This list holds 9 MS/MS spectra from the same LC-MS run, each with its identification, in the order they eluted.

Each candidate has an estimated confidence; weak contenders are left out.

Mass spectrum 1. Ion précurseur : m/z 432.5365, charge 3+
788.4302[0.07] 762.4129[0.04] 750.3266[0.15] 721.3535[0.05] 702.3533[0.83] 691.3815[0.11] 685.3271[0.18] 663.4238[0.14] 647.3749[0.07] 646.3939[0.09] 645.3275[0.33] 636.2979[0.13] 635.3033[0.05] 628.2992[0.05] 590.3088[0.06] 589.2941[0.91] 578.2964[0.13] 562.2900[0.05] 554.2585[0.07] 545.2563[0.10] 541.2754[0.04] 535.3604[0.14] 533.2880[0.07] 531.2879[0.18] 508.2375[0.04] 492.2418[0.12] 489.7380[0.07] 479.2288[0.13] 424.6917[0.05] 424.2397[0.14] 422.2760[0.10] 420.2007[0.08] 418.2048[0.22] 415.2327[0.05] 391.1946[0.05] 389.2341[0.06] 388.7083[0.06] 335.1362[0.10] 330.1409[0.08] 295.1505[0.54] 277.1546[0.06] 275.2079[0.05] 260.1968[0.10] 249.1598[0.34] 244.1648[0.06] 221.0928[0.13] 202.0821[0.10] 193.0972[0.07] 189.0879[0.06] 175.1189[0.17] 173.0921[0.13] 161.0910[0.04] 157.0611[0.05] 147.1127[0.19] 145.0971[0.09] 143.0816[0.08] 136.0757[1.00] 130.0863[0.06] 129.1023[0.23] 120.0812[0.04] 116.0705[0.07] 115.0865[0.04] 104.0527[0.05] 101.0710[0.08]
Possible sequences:
1. STESDDKINMR (90%)
Calculated monoisotopic mass: 1294.5823 Da | Precursor error: +4.1 ppm | Species: Cellulophaga lytica
Peak identities: 175.1189: y1+; 420.2007: y3+; 533.2880: y4+; 388.7083: y6++; 489.7380: y8++; 554.2585: y9++; 189.0879: b2+; 545.2563: y9-H2O++; 161.0910: a2+; 104.0527: imm M
Looks chimeric with: SNQLFKK/2 at m/z 432.75, with 147.1127: y1+; 202.0821: b2+; 275.2079: y2+; 330.1409: b3+; 422.2760: y3+; 535.3604: y4+; 663.4238: y5+

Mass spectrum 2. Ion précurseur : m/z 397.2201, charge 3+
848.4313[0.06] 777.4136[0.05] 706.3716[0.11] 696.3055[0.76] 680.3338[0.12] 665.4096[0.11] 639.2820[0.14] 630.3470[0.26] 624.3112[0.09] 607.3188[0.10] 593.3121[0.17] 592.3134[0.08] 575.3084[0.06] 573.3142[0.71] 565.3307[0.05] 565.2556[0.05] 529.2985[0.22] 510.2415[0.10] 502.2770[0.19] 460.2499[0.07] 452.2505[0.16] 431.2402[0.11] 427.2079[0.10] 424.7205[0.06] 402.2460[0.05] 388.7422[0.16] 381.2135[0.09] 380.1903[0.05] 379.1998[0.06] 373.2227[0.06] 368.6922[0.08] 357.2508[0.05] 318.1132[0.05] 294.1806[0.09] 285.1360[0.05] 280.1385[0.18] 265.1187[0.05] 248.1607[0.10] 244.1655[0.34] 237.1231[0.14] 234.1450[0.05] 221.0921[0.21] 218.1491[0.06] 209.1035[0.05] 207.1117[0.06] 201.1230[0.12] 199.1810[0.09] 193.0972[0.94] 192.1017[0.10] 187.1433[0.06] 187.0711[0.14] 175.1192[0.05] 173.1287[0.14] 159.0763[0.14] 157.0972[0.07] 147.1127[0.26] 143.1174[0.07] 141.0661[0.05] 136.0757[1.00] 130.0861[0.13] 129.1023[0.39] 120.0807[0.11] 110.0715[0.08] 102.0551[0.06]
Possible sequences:
1. LLDAASEASKGK (90%)
Calculated monoisotopic mass: 1188.6350 Da | Precursor error: +2.9 ppm | Species: Cellulophaga lytica
Peak identities: 147.1127: y1+; 706.3716: y7+; 777.4136: y8+; 848.4313: y9+; 424.7205: y9++; 129.1023: y1-H2O+; 130.0861: y1-NH3+; 199.1810: a2+; 102.0551: imm E
Looks chimeric with: VGEMMTK/2 at m/z 398.19, with 157.0972: b2+; 248.1607: y2+; 379.1998: y3+; 510.2415: y4+; 639.2820: y5+; 696.3055: y6+

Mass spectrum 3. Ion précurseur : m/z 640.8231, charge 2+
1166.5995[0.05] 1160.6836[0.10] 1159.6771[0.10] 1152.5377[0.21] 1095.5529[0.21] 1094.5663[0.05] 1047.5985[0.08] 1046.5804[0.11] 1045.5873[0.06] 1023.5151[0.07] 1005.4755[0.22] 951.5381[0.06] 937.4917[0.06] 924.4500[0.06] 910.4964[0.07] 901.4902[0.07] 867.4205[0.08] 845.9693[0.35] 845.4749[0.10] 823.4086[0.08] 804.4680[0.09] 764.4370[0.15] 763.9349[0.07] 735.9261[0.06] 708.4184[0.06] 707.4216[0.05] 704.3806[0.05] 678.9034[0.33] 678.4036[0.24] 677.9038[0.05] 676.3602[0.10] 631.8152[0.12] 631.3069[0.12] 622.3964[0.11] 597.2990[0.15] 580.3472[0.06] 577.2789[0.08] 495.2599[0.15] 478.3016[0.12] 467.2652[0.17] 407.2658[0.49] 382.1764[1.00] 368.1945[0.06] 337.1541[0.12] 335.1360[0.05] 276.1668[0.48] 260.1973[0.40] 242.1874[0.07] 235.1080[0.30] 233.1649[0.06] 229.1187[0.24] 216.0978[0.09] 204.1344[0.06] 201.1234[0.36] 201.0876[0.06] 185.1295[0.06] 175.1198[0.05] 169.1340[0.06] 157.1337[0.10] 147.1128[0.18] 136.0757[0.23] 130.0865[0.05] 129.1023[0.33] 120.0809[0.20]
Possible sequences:
1. KGGNTFVWDTR (99%)
Calculated monoisotopic mass: 1279.6309 Da | Precursor error: +0.6 ppm | Species: Cellulophaga lytica
Peak identities: 175.1198: y1+; 276.1668: y2+; 577.2789: y4+; 823.4086: y6+; 924.4500: y7+; 1152.5377: y10+; 704.3806: b7+; 1005.4755: b9+; 631.8152: precursor-H2O++; 120.0809: imm F

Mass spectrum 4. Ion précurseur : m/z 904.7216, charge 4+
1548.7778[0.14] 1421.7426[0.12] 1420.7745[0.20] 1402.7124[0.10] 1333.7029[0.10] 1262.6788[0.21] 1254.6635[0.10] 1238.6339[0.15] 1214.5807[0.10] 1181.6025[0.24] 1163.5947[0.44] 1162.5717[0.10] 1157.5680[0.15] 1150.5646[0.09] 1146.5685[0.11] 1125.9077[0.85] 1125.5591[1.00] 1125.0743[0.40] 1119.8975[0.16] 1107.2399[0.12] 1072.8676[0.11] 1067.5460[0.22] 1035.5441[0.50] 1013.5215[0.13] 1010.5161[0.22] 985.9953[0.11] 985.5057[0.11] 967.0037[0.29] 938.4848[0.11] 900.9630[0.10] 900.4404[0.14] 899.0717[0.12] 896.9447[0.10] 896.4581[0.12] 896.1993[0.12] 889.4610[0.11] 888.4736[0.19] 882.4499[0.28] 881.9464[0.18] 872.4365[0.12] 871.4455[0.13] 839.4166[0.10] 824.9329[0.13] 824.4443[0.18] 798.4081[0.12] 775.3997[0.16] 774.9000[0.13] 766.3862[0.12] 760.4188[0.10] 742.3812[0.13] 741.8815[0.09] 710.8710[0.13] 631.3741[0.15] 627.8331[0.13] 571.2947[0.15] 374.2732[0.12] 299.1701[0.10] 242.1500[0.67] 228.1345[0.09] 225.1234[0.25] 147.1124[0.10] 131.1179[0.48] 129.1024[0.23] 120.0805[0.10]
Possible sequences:
1. LQGTNADIAKELIDNSGLDVQSAVQFQEAADKVK (99%)
Calculated monoisotopic mass: 3614.8428 Da | Precursor error: +4.0 ppm | Species: Cellulophaga lytica
Peak identities: 147.1124: y1+; 374.2732: y3+; 631.3741: y6+; 760.4188: y7+; 888.4736: y8+; 1035.5441: y9+; 1163.5947: y10+; 1262.6788: y11+; 1333.7029: y12+; 710.8710: y13++; 1548.7778: y14+; 774.9000: y14++; 824.4443: y15++; 881.9464: y16++; 938.4848: y17++; 967.0037: y18++; 1010.5161: y19++; 1067.5460: y20++; 1181.6025: y22++; 1072.8676: y30+++; 1125.5591: y32+++; 242.1500: b2+; 299.1701: b3+; 571.2947: b11++; 1254.6635: b12+; 627.8331: b12++; 741.8815: b14++; 129.1024: y1-H2O+; 871.4455: y8-NH3+; 1146.5685: y10-NH3+; 1402.7124: y13-H2O+; 766.3862: y14-NH3++; 225.1234: b2-NH3+; 228.1345: internal-VQ; 120.0805: imm F; 742.3812: b14++ 13C; 775.3997: y14++ 13C; 882.4499: y16++ 13C

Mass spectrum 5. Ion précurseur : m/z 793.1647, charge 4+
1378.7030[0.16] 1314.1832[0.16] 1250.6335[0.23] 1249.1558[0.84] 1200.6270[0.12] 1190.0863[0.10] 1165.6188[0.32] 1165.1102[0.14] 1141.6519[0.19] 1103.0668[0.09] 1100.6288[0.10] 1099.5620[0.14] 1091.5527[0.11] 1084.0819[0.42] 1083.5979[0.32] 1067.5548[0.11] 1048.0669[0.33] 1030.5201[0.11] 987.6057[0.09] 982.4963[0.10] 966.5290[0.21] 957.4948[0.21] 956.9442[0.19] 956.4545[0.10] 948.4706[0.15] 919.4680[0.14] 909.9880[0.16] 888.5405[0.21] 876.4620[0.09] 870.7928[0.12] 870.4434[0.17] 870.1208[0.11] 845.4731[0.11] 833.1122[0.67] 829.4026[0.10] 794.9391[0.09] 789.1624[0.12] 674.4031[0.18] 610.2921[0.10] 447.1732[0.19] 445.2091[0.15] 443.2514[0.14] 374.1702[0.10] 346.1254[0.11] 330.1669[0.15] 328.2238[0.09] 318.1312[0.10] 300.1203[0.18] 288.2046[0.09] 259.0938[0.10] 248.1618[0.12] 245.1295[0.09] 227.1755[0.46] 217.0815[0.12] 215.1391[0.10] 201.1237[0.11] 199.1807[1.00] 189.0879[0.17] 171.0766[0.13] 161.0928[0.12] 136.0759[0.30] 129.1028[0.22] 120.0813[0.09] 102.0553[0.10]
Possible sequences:
1. ILTSEEPAYAYLETKYNIIKETFGFTK (99%)
Calculated monoisotopic mass: 3168.6271 Da | Precursor error: +0.8 ppm | Species: Cellulophaga lytica
Peak identities: 248.1618: y2+; 829.4026: y7+; 957.4948: y8+; 794.9391: y13++; 845.4731: y14++; 909.9880: y15++; 966.5290: y16++; 1048.0669: y17++; 1083.5979: y18++; 1165.1102: y19++; 1200.6270: y20++; 1249.1558: y21++; 833.1122: y21+++; 227.1755: b2+; 328.2238: b3+; 129.1028: y1-H2O+; 199.1807: a2+; 161.0928: internal-TS-CO; 171.0766: internal-TS-H2O; 189.0879: internal-TS; 215.1391: internal-LT; 217.0815: internal-SE; 259.0938: internal-EE; 300.1203: internal-TSE-H2O; 318.1312: internal-TSE; 346.1254: internal-SEE; 447.1732: internal-TSEE; 102.0553: imm E; 120.0813: imm F; 136.0759: imm Y; 1165.6188: y19++ 13C

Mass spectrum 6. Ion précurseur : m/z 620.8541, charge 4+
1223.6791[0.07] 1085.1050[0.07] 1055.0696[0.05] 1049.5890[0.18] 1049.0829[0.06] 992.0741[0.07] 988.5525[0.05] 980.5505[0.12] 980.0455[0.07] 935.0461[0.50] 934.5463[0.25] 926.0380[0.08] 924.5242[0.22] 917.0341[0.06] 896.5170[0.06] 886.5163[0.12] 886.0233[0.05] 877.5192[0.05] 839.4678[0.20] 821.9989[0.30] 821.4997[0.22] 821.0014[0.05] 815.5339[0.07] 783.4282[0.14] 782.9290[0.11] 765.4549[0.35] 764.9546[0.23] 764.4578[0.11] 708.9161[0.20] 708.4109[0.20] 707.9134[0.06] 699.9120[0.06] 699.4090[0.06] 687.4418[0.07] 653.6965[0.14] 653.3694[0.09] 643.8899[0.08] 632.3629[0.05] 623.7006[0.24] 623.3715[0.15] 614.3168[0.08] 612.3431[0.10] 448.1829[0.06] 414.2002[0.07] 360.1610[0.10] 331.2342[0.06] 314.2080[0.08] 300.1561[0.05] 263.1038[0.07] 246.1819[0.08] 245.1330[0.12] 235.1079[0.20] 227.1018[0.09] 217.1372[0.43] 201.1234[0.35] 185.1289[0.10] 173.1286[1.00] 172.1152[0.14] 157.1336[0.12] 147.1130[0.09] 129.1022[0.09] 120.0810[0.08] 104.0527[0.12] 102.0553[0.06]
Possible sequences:
1. SILADNPELLEELEVKIKDAIK (90%)
Calculated monoisotopic mass: 2479.3785 Da | Precursor error: +3.5 ppm | Species: Cellulophaga lytica
Peak identities: 147.1130: y1+; 331.2342: y3+; 687.4418: y6+; 815.5339: y7+; 707.9134: y12++; 764.4578: y13++; 821.0014: y14++; 201.1234: b2+; 314.2080: b3+; 614.3168: b6+; 129.1022: y1-H2O+; 173.1286: a2+; 300.1561: internal-LAD; 414.2002: internal-LADN; 102.0553: imm E

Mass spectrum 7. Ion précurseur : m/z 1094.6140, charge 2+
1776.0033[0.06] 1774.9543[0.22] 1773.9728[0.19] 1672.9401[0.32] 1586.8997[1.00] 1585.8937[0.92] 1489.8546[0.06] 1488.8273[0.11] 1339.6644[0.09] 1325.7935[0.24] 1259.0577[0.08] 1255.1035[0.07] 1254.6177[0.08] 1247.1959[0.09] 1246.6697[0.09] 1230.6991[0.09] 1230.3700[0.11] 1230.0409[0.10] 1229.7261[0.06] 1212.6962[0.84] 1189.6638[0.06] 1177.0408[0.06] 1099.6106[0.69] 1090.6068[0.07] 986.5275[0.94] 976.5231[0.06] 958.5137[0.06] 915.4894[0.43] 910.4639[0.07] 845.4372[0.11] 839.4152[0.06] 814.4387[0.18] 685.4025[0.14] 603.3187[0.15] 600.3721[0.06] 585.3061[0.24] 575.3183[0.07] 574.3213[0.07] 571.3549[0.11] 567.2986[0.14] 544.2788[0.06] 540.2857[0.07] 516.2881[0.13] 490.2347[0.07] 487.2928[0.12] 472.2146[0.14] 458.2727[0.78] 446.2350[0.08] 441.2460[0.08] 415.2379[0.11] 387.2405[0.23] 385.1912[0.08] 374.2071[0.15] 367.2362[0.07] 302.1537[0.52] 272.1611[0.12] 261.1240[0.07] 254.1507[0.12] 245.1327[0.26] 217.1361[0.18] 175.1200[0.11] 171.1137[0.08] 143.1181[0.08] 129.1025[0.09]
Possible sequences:
1. MLGLTSPYILIATENIPSVR (99%)
Calculated monoisotopic mass: 2187.1973 Da | Precursor error: +7.4 ppm | Species: Cellulophaga lytica
Peak identities: 175.1200: y1+; 458.2727: y4+; 571.3549: y5+; 685.4025: y6+; 814.4387: y7+; 915.4894: y8+; 986.5275: y9+; 1099.6106: y10+; 1212.6962: y11+; 1325.7935: y12+; 1488.8273: y13+; 1585.8937: y14+; 1672.9401: y15+; 1773.9728: y16+; 245.1327: b2+; 302.1537: b3+; 415.2379: b4+; 516.2881: b5+; 603.3187: b6+; 976.5231: b9+; 441.2460: y4-NH3+; 585.3061: b6-H2O+; 958.5137: b9-H2O+; 217.1361: a2+; 387.2405: a4+; 143.1181: internal-LG-CO; 171.1137: internal-LG; 254.1507: internal-GLT-H2O; 261.1240: internal-PY; 272.1611: internal-GLT; 374.2071: internal-PYI; 487.2928: internal-PYIL; 600.3721: internal-PYILI; 1586.8997: y14+ 13C

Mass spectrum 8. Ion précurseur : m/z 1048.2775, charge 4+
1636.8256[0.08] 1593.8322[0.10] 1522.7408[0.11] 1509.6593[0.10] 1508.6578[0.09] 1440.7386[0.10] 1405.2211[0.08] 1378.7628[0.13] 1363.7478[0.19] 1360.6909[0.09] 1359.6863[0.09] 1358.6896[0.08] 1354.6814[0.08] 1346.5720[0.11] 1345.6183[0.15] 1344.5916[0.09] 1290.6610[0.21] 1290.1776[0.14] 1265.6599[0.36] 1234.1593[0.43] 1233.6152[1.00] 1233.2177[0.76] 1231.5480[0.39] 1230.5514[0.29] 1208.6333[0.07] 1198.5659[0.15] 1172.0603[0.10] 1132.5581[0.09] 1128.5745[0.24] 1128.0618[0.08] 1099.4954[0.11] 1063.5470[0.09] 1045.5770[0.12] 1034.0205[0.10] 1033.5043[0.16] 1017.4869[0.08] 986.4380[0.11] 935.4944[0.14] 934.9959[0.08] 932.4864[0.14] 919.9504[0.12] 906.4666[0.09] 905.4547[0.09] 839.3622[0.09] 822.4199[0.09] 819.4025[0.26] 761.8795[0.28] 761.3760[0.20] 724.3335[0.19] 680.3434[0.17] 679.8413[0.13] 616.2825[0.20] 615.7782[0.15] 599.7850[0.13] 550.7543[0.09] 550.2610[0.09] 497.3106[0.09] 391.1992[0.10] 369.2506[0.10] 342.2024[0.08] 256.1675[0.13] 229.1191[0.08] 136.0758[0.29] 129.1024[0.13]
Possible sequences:
1. TYKMEAPFMVLATQNPIEQEGTYALPEAQLDRFLFK (90%)
Calculated monoisotopic mass: 4189.0904 Da | Precursor error: -2.3 ppm | Species: Cellulophaga lytica
Peak identities: 1363.7478: y11+; 934.9959: y16++; 1063.5470: y18++; 1128.0618: y19++; 822.4199: y21+++; 1290.1776: y22++; 724.3335: b6+; 1099.4954: b9+; 550.2610: b9++; 1198.5659: b10+; 599.7850: b10++; 129.1024: y1-H2O+; 136.0758: imm Y; 935.4944: y16++ 13C
Looks chimeric with: GSVFLSQLGYIIGQENLMK/2 at m/z 1049.06, with 391.1992: b4+; 819.4025: y7+; 932.4864: y8+; 1045.5770: y9+; 1208.6333: y10+; 1265.6599: y11+; 1593.8322: y14+

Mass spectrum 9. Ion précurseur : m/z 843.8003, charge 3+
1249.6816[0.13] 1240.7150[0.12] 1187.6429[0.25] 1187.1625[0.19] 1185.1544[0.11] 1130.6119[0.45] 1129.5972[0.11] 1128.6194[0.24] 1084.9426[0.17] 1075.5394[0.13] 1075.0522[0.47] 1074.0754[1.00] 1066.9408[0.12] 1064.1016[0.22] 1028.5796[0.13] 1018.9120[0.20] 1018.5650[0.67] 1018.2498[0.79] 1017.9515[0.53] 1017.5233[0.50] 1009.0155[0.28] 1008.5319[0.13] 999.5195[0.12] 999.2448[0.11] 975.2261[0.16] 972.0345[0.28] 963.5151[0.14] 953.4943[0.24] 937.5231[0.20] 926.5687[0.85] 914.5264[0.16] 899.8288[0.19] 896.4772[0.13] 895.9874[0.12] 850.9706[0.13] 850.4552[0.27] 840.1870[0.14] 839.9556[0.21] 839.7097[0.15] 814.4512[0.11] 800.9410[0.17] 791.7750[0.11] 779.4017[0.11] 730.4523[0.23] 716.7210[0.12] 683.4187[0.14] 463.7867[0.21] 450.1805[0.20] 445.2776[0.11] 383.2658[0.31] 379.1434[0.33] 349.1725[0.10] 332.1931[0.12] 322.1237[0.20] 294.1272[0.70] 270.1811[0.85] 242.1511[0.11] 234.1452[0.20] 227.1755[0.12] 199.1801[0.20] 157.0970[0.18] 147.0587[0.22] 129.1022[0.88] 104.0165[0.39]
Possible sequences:
1. GVLILQDLEEAKKELASMLVDSK (90%)
Calculated monoisotopic mass: 2528.3771 Da | Precursor error: +0.8 ppm | Species: Cellulophaga lytica
Peak identities: 234.1452: y2+; 349.1725: y3+; 779.4017: y7+; 963.5151: y9+; 895.9874: y16++; 953.4943: y17++; 1017.5233: y18++; 1074.0754: y19++; 1130.6119: y20++; 1187.1625: y21++; 791.7750: y21+++; 157.0970: b2+; 270.1811: b3+; 383.2658: b4+; 1075.5394: y10-NH3+; 1008.5319: y18-H2O++; 1009.0155: y18-NH3++; 129.1022: a2+

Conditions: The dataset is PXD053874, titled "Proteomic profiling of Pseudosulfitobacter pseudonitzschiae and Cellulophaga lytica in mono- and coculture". Organisms in this study: Cellulophaga lytica and Pseudosulfitobacter pseudonitzschiae. Sample conditions: material: cells from agar colonies; medium: RMAR agar (1.2% agar). The proteins were cleaved with trypsin. Data were collected with HCD fragmentation on Orbitrap Exploris 480.